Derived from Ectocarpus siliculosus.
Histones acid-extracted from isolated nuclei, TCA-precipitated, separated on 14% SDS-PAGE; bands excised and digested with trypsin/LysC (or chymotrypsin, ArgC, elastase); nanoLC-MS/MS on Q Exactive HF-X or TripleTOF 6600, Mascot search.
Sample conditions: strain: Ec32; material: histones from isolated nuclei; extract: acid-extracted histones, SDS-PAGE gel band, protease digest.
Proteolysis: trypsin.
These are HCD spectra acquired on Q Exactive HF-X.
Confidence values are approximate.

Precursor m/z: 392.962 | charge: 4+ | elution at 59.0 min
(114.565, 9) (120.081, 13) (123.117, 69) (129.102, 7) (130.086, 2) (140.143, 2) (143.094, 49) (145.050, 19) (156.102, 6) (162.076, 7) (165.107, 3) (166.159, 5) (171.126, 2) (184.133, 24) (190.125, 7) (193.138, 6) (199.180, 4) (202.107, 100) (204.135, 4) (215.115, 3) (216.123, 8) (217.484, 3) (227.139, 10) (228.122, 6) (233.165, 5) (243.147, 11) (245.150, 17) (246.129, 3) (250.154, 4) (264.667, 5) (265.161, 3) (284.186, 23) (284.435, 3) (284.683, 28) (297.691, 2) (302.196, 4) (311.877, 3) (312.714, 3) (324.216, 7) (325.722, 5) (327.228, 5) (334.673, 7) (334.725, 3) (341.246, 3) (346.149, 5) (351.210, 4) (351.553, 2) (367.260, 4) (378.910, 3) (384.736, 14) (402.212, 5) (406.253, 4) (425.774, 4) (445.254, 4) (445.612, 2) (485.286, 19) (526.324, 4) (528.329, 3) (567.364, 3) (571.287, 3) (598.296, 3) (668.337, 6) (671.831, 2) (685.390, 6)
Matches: {"ILFDKFHPGYFGK": "90%"}
Modifications: none
Molecular formula: C79H109N17O17
Calculated mass: 1567.8187 Da
Explained intensity: 8%
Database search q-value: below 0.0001
Source protein: Large ribosomal subunit protein uL15/eL18 domain-containing protein (Esi_0032_0042, D7FX12)
Organism: Ectocarpus siliculosus
Measured neutral mass: 1567.819 Da
Residues whose order the peaks leave open: D4-H7, G9-F11, G12-K13
Identified fragments:
204.135 → y2
571.287 → y5
668.337 → y6
334.673 → y6(2+)
598.296 → y10(2+)
671.831 → y11(2+)
129.102 → y1-H2O
130.086 → y1-NH3
199.180 → a2
120.081 → F immonium